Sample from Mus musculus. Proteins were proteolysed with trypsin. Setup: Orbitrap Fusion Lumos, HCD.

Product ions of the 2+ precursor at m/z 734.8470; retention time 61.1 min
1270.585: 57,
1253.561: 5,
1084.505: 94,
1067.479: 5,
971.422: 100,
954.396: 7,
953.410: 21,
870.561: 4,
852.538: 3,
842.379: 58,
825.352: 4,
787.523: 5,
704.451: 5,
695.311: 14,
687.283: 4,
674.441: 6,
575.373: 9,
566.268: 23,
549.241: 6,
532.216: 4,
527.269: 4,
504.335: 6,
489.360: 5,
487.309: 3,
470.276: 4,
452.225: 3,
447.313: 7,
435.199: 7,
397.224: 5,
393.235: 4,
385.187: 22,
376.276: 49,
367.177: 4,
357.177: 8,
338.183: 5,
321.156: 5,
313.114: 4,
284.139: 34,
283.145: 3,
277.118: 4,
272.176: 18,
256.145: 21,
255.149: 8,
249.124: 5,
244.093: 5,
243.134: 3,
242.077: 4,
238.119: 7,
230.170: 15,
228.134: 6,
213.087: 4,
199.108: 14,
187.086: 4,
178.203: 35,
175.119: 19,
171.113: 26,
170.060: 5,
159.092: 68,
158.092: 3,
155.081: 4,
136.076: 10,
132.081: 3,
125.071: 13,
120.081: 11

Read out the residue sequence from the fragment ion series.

The precursor at m/z 734.8470, charge 2+, has a neutral mass of 1467.679 Da.

Reading from the C-terminal end, the y series starts at water plus a proton (19.018):
y1 175.119: +156.101 = R
y2 338.183: +163.064 = Y
y3 452.225: +114.042 = N
y4 566.268: +114.043 = N
y5 695.311: +129.043 = E
y6 842.379: +147.068 = F
y7 971.422: +129.043 = E
y8 1084.505: +113.083 = L/I
y9 1270.585: +186.080 = W
How far from the last y ion to MH+? 198.10 = a gap that could be P + T

b series, N-terminal end first, starting from the mass of a proton (1.007):
b2 199.108: +198.101 = a gap that could be P + T
b3 385.187: +186.079 = W

These singly charged ions give only part of the sequence: (198.101 Da)WLEFENNYR. L = Leu or Ile.

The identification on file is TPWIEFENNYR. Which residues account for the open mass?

198.101 Da is TP, whose residues add up to 198.100.
The peptide's calculated mass is 1467.678 Da.

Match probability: 0.99
Peak identities: 120.08 is immonium F; 136.08 is immonium Y; 158.09 is y1-NH3; 159.09 is immonium W; 171.11 is a2; 175.12 is y1; 199.11 is b2; 243.13 is int. IE; 244.09 is int. EN; 249.12 is int. EF-CO; 256.15 is int. PW-CO; 277.12 is int. EF; 284.14 is int. PW; 321.16 is y2-NH3; 338.18 is y2; 367.18 is b3-H2O; 385.19 is b3; 397.22 is int. PWI; 435.20 is y3-NH3; 452.23 is y3; 549.24 is y4-NH3; 566.27 is y4; 695.31 is y5; 825.35 is y6-NH3; 842.38 is y6; 953.41 is y7-H2O; 954.40 is y7-NH3; 971.42 is y7; 1067.48 is y8-NH3; 1084.51 is y8; 1253.56 is y9-NH3; 1270.59 is y9